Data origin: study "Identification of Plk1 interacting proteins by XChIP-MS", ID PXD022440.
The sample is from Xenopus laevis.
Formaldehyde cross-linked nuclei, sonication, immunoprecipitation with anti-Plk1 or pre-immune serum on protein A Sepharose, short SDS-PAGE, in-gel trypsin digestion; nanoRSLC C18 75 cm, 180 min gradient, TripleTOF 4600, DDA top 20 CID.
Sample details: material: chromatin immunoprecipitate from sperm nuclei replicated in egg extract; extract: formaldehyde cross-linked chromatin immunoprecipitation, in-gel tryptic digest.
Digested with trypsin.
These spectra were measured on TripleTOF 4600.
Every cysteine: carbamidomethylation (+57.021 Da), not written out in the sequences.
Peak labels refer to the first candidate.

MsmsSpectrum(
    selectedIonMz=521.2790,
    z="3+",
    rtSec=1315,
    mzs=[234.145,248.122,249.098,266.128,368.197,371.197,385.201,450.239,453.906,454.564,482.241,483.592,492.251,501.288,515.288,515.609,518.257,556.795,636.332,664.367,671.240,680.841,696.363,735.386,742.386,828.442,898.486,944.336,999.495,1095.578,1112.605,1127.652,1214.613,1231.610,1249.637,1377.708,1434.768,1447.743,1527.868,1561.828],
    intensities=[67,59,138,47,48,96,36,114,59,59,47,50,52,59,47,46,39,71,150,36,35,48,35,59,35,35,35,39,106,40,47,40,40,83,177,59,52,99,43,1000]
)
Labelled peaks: 234.145 [y2 +SK], 371.197 [y3 +H], 636.332 [y5 +HQ], 735.386 [y6 +V], 368.197 [y6²⁺], 999.495 [y8 +TY], 1112.605 [y9 +I], 556.795 [y9²⁺], 1249.637 [y10 +H], 1377.708 [y11 +Q], 450.239 [b4], 664.367 [b6 +IT], 482.241 [y4-NH3], 1095.578 [y9-NH3], 1231.610 [y10-H2O], 680.841 [y11-NH3²⁺], 515.609 [precursor-NH3³⁺]
First choice: LAQHITYVHQHSK
Confidence in the match: 0.99
Next best: none in contention
Elemental formula: C70H108N22O19 | Theoretical neutral mass: 1560.8161 Da | Backbone bonds with an ion: 9 of 12 | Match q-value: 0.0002 | Stretches of unproven order: L1-A2, H9-Q10, S12-K13